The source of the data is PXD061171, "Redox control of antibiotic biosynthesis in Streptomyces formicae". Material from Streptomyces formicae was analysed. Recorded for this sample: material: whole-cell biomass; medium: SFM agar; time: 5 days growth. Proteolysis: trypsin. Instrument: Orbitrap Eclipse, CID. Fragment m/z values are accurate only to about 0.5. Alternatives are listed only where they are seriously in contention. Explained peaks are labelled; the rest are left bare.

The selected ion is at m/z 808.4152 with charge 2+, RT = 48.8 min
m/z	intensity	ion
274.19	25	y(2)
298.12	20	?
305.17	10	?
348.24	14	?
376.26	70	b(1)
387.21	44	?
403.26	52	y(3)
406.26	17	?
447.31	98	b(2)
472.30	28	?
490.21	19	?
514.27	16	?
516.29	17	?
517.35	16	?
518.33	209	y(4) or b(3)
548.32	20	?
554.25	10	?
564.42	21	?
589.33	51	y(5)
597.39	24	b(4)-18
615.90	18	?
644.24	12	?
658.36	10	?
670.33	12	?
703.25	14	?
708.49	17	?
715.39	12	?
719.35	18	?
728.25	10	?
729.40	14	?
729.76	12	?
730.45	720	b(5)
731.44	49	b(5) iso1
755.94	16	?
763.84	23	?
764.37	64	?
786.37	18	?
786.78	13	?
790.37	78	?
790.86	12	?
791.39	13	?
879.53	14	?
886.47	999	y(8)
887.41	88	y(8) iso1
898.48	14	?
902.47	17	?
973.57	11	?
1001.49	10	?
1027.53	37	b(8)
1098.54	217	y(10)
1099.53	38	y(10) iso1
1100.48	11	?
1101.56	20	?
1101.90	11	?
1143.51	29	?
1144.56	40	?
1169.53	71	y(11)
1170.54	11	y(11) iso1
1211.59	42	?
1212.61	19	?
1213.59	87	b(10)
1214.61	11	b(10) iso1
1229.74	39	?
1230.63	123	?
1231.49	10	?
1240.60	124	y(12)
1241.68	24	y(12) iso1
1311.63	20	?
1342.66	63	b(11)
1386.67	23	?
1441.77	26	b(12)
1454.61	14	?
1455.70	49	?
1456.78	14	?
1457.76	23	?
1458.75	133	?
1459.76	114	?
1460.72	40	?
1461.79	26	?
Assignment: [TMTpro]-AAAPDPAEADEVR (secure, 99%)
Mods: a TMTpro tag on the N-terminus
Theoretical neutral mass: 1614.8174 Da
Explained intensity: 67%
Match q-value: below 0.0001
From protein: DUF937 domain-containing protein (KY5_2893, A0A291Q858)
Residues: 53-65
Precursor neutral mass: 1614.816 Da
Residues whose order the peaks leave open: P4-D5, P6-E8, A9-D10